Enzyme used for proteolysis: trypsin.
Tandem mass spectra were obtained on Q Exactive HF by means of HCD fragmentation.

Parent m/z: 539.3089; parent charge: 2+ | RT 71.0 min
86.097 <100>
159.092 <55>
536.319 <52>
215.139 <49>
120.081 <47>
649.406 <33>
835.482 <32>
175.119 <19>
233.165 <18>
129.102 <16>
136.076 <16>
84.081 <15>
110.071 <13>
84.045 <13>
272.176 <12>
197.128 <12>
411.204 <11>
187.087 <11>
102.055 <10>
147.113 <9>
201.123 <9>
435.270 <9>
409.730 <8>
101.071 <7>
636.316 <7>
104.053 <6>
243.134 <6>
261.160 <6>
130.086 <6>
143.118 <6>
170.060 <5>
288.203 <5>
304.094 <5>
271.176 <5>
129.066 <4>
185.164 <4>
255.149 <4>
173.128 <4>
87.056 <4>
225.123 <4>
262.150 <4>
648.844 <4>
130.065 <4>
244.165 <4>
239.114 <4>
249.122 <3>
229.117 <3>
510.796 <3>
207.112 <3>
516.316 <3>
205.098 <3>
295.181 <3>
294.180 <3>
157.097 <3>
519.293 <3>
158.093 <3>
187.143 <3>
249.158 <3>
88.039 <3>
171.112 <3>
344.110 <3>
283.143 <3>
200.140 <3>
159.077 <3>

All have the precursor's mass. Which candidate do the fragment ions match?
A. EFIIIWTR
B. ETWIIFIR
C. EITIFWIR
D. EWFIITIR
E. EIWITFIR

E
Matched b and y ions by option: 1 for A, 3 for B, 4 for C, 2 for D and 7 for E.

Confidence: secure
Labelled peaks:
immonium E-H2O: 84.05
immonium L/I: 86.10
a1: 102.06
immonium F: 120.08
y1-NH3: 158.09
immonium W: 159.09
y1: 175.12
a2: 215.14
b2-H2O: 225.12
FI-CO internal: 233.17
b2: 243.13
TF internal: 249.12
FI internal: 261.16
y2-NH3: 271.18
y2: 288.20
y6-NH3^2+: 409.73
b3-H2O: 411.20
y3: 435.27
y4-NH3: 519.29
y4: 536.32
y5: 649.41
y6: 835.48